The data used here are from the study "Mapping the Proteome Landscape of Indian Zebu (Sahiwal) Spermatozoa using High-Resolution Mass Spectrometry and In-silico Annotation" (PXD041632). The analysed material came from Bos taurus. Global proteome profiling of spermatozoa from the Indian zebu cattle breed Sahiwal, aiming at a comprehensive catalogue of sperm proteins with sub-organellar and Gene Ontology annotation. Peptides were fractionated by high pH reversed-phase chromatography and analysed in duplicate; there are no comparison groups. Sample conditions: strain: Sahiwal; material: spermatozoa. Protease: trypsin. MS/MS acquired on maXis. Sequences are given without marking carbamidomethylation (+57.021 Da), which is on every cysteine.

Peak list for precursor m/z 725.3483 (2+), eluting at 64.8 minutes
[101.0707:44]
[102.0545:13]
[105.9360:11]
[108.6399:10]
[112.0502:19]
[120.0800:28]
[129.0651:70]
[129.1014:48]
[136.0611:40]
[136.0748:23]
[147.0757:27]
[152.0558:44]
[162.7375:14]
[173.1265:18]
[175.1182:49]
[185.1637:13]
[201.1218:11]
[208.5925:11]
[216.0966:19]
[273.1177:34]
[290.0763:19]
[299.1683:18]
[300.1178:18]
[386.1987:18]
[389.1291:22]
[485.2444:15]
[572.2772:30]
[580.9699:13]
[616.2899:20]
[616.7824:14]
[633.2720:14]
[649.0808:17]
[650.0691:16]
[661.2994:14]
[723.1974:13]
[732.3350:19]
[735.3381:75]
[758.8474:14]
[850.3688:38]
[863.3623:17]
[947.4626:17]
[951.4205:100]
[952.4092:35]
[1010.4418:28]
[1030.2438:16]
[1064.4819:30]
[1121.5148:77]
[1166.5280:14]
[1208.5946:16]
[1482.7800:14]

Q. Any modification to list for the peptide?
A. The answer is no.

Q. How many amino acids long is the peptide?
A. The peptide is 12 residues long.

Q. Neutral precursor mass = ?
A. The expression (m/z − 1.00728) × 2 evaluates to 1448.682 Da.

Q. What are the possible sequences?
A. ISQGLTDYSFYR (very strong)

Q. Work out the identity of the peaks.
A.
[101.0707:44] imm. Q
[102.0545:13] ?
[105.9360:11] ?
[108.6399:10] ?
[112.0502:19] ?
[120.0800:28] imm. F
[129.0651:70] ?
[129.1014:48] ?
[136.0611:40] ?
[136.0748:23] imm. Y
[147.0757:27] ?
[152.0558:44] ?
[162.7375:14] ?
[173.1265:18] a2
[175.1182:49] y1
[185.1637:13] ?
[201.1218:11] b2
[208.5925:11] ?
[216.0966:19] int. SQ
[273.1177:34] int. SQG
[290.0763:19] ?
[299.1683:18] int. QGL
[300.1178:18] ?
[386.1987:18] b4
[389.1291:22] ?
[485.2444:15] y3
[572.2772:30] y4
[580.9699:13] ?
[616.2899:20] y10-18(2+)
[616.7824:14] y10-17(2+)
[633.2720:14] ?
[649.0808:17] ?
[650.0691:16] ?
[661.2994:14] ?
[723.1974:13] ?
[732.3350:19] ?
[735.3381:75] y5
[758.8474:14] ?
[850.3688:38] y6
[863.3623:17] ?
[947.4626:17] ?
[951.4205:100] y7
[952.4092:35] ?
[1010.4418:28] ?
[1030.2438:16] ?
[1064.4819:30] y8
[1121.5148:77] y9
[1166.5280:14] ?
[1208.5946:16] ?
[1482.7800:14] ?

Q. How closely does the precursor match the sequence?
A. Taking 725.3541 as the calculated m/z, the error equals -8.0 ppm.

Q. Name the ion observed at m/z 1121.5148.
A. The ion y9 gives the peak at m/z 1121.5148; it corresponds to the last 9 residues (GLTDYSFYR), charge 1+.